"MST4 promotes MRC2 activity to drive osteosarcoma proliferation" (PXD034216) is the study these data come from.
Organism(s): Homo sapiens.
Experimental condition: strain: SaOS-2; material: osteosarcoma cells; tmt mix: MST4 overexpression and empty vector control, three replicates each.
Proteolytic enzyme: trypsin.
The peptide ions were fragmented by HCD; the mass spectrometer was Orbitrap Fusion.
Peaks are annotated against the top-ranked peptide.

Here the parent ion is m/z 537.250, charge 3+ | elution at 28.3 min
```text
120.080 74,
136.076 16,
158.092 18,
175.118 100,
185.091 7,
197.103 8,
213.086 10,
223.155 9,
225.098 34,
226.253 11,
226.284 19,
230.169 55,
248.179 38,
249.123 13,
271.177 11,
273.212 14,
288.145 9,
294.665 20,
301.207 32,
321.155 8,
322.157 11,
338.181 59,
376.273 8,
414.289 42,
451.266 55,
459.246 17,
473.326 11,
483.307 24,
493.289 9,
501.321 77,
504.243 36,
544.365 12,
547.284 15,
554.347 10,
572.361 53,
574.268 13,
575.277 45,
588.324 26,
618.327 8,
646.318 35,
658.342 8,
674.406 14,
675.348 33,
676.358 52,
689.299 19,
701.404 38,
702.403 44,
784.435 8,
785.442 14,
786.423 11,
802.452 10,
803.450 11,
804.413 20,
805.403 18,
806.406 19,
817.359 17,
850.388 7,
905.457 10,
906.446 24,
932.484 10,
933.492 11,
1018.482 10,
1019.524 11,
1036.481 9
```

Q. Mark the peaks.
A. 175.118 (y1), 459.246 (y3), 574.268 (y4), 689.299 (y5), 817.359 (y7), 504.243 (b2), 575.277 (b3), 646.318 (b4), 1036.481 (b8), 158.092 (y1-NH3), 547.284 (a3), 120.080 (immonium F), 230.169 (intact tag)

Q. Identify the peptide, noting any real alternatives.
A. {"(tmt)-C(cam)NAAFGAN(deam)DFHR": "very strong, 99%"}

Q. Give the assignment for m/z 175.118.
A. At m/z 175.118: y1, corresponding to the last residue (R), charge 1+.

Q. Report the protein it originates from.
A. E3 ubiquitin-protein ligase BRE1A (RNF20, Q5VTR2), residues 960 to 971.

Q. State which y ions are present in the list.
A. y1, y3, y4, y5 and y7.

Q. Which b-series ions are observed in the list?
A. b2, b3, b4 and b8.